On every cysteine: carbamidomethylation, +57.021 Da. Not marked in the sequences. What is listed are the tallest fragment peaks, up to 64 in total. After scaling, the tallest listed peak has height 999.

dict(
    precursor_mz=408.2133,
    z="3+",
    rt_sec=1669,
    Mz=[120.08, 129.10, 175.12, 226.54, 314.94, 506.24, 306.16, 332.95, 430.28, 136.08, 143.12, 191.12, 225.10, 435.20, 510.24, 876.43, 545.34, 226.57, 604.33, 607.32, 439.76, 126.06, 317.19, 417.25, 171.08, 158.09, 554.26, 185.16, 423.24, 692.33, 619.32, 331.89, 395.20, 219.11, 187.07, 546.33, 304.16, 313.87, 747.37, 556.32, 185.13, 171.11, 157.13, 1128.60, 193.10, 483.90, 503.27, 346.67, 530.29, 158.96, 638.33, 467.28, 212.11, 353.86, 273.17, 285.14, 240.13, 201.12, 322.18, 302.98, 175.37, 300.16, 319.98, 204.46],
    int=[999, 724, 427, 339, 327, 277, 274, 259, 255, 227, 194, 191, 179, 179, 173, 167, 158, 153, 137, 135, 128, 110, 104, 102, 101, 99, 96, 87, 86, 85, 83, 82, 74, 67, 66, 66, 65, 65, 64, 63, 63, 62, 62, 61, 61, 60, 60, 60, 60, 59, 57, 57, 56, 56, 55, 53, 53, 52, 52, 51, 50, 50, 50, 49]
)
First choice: AFKEQIAEMR [confident]
Elemental formula: C53H87N15O16S
Calculated monoisotopic mass: 1221.6176 Da
Protein: NEDD8-activating enzyme E1 regulatory subunit (FOMPIDRAFT_62763, S8EB36)
Protein positions: 264-273
Residues the ladder does not order: A1-F2
Matched peaks:
120.08: imm F
175.12: y1
506.24: y4
306.16: y2
191.12: a2
435.20: y3
876.43: y7
158.09: y1-NH3
619.32: y5
219.11: b2
747.37: y6

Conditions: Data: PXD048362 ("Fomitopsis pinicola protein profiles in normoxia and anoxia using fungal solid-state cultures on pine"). The sample is from Fomitopsis pinicola. Shotgun proteomics compared the brown-rot fungus Fomitopsis pinicola grown in solid-state culture on pine wood under normoxia (air) and anoxia (nitrogen). The aim was to characterise the molecular changes, including wood-degrading enzymes, induced by each atmosphere. Protein digestion was performed with trypsin. The spectra were recorded on Orbitrap Exploris 480.